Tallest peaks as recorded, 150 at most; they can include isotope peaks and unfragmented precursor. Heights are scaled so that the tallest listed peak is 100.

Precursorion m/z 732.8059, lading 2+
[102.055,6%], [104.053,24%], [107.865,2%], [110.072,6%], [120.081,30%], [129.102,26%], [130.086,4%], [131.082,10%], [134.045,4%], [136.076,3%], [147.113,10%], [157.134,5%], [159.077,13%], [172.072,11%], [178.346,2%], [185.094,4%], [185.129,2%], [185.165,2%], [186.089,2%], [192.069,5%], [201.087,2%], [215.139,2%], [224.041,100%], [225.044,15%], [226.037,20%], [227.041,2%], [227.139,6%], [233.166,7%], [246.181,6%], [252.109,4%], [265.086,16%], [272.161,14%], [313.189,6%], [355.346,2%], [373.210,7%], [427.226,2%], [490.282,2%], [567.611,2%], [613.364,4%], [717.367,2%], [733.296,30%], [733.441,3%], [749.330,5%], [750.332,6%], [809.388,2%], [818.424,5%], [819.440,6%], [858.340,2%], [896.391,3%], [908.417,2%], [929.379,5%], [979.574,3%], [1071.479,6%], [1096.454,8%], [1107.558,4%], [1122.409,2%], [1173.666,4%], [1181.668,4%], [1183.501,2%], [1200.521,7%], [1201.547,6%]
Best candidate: SAIANAEHNYEMD, probability 99%
Calculated mass: 1463.5987 Da | Precursor mass error: -1.0 ppm | Share of listed intensity explained: 23% | Protein: Large ribosomal subunit protein uL22 (rplV, P42060) | Protein positions: 53-65 | Specificity: one end was not made by the enzyme | Stretches of unproven order: S1-A2, N5-N9
Assigned peaks: imm. E (102.055), imm. M (104.053), imm. H (110.072), a2 (131.082), y1 (134.045), imm. Y (136.076), b2 (159.077), y2 (265.086), b3 (272.161), b9 (908.417), b10 (1071.479), y9 (1122.409), b11-NH3 (1183.501), b11 (1200.521)

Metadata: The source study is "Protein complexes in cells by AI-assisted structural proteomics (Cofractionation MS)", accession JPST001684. The sample derives from Bacillus subtilis subsp. subtilis str. 168. Cleavage enzyme: trypsin. Instrument | Q Exactive.